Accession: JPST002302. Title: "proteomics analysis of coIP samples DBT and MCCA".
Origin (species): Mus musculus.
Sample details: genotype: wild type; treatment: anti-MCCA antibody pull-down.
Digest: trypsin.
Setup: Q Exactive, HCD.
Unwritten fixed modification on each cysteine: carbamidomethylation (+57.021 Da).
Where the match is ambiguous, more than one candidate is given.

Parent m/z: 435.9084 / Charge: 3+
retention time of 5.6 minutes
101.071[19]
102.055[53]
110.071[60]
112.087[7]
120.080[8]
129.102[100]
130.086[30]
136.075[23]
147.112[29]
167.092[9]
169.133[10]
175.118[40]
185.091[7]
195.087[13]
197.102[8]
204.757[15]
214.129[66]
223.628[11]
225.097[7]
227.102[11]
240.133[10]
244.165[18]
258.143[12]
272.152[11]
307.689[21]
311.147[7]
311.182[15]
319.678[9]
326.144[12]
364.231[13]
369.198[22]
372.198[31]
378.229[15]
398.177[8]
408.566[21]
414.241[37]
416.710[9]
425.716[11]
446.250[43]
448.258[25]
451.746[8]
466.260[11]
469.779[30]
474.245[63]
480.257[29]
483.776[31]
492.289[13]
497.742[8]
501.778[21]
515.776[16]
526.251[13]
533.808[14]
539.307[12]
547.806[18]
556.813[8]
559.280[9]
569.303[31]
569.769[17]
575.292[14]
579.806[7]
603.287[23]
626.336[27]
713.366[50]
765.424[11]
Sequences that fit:
1. RRTEVLM(+15.99)GAQK at M+1 (confidence 85%)
2. anything else (confidence 15%)
Formula: C53H97N19O17S
Calculated mass: 1303.7031 Da
Marked peaks: immonium Q 101.07, immonium E 102.06, immonium R-17 112.09, y1-18 129.10, y1-17 130.09, y1 147.11, y2-17 258.14, b4^2 272.15, b6^2 378.23, precursor-64^3 414.24, b7^2 451.75, b8^2 480.26, b9^2 515.78, b10^2 579.81